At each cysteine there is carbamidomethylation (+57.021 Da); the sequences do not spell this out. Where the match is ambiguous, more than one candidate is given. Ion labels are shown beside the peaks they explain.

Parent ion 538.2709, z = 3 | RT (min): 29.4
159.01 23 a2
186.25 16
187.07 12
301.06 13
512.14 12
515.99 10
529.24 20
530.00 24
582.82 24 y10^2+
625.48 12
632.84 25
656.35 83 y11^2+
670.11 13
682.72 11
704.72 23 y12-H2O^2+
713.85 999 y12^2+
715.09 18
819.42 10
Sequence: SVDFAEEVM[+15.9949]SQVKK, 60% / another sequence or form, 40%

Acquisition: Sample from Trichococcus patagoniensis. Sample details: strain: DSM 18806T; material: cells; treatment: growth at 0 °C; extract: French press lysate, in-gel tryptic digest; fraction: gel slice c. The digesting enzyme was trypsin. Note that the data were acquired on LTQ Orbitrap with CID fragmentation. Fragment tolerance: 0.5 m/z.